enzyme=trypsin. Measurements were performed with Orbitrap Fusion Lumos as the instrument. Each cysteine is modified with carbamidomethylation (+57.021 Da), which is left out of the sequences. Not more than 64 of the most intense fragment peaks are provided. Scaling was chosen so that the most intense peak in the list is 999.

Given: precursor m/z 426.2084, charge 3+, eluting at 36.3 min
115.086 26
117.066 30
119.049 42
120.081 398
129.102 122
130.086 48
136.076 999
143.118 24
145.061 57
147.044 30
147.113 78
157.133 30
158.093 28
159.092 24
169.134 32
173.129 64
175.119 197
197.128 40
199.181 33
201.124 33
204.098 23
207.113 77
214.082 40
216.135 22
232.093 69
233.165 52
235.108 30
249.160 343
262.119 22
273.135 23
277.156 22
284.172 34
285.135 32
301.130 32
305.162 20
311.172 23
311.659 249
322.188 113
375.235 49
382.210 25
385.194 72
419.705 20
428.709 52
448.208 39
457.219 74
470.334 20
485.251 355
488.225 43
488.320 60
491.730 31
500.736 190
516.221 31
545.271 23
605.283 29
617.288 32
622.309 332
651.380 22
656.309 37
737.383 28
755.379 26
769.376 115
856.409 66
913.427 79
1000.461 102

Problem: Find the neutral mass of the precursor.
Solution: Using (m/z − 1.00728) × 3, the mass is 1275.603 Da.

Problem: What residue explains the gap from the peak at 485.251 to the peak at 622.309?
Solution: Difference 137.058, in line with histidine (H) (residue mass 137.059).

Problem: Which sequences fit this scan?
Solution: YISGSFHYFR
Estimated confidence: 0.99
Lower-ranked matches: nothing close

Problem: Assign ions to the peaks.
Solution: y1 (175.12); y2 (322.19); y3 (485.25); y4 (622.31); y4++ (311.66); y5 (769.38); y5++ (385.19); y6 (856.41); y6++ (428.71); y7 (913.43); y7++ (457.22); y8 (1000.46); y8++ (500.74); b2 (277.16); y1-NH3 (158.09); y2-NH3 (305.16); y4-NH3 (605.28); y6-H2O++ (419.71); y8-H2O++ (491.73); a2 (249.16); internal SG-CO (117.07); internal SG (145.06); internal IS-CO (173.13); internal IS (201.12); internal SF-CO (207.11); internal SGS-H2O (214.08); internal SGS (232.09); internal SF (235.11); internal HY-CO (273.14); internal FH (285.14); internal HY (301.13); imm. F (120.08); imm. Y (136.08)

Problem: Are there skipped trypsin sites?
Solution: No missed sites.

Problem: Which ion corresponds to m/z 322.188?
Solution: The ion observed at m/z 322.188 is y2. It represents the last 2 residues (FR), charge 1+.

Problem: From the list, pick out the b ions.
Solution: b2.

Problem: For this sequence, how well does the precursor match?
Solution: Theoretical m/z 426.2085; mass error -0.2 ppm.